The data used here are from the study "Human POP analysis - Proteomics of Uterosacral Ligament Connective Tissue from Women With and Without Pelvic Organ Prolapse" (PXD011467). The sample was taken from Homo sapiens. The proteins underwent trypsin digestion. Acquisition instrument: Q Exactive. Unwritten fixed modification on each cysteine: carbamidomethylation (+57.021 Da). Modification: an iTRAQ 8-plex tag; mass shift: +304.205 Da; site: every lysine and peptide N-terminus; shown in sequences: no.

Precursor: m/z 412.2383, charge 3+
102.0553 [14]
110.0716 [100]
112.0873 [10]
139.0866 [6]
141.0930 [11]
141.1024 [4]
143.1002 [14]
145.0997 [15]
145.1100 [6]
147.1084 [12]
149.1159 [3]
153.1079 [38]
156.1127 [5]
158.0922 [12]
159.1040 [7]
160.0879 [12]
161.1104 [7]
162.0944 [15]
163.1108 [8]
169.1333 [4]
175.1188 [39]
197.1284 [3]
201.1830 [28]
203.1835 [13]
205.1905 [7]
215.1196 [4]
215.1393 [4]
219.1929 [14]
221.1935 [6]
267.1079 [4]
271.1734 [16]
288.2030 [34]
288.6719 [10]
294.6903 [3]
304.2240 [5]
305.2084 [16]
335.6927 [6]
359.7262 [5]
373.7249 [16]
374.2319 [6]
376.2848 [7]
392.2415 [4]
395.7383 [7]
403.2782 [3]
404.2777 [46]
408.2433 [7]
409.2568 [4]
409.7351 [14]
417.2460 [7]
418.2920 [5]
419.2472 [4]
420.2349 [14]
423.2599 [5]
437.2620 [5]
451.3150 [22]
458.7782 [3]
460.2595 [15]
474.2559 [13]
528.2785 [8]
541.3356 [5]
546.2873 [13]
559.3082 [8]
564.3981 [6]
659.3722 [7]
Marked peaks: 102.06 is imm. E, 112.09 is imm. R-NH3, 158.09 is y1-NH3, 175.12 is y1, 271.17 is y2-NH3, 288.20 is y2, 288.67 is b2++, 392.24 is a1, 408.24 is y6++, 409.74 is b4++, 417.25 is y3, 420.23 is b1, 474.26 is b5++, 528.28 is y4-H2O, 546.29 is y4, 559.31 is b2-NH3, 659.37 is y5
Sequence: DRIEEIR
Assignment confidence: very strong
Close rivals: none
Modifications: only the fixed ones | Chemical formula: C45[13C]7H91N16[15N]O17 | Monoisotopic mass: 1233.6984 Da | Precursor mass error: -4.3 ppm | Cleavages seen: 6 of 6 | Observed mass: 1233.693 Da | Residues the ladder does not order: none